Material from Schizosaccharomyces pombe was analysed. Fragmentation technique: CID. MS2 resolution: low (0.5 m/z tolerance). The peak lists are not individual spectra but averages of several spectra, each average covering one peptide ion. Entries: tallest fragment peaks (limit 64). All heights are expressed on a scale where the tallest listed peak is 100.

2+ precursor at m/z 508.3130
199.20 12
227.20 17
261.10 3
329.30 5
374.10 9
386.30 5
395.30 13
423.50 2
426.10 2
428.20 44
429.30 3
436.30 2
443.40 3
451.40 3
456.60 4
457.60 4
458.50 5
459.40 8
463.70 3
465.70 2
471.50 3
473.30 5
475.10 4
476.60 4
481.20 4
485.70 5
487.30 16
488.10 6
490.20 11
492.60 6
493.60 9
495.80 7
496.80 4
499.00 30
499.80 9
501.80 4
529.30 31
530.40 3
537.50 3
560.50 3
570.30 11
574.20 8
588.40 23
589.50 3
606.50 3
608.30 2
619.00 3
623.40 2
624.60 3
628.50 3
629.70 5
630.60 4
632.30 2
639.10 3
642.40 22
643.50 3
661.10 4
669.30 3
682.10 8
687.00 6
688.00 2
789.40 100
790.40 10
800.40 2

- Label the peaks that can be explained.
  - a2, 199.20
- b2, 227.20
- b3, 374.10
- y7++, 395.30
- y4, 428.20
- y4 iso1, 429.30
- b4, 487.30
- b4 iso1, 488.10
- precursor-H2O++, 499.00
- y5, 529.30
- y5 iso1, 530.40
- b5-H2O, 570.30
- b5, 588.40
- b5 iso1, 589.50
- y6, 642.40
- y6 iso1, 643.50
- y7, 789.40
- y7 iso1, 790.40

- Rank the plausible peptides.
  LLFITPPSK (confident, 99%)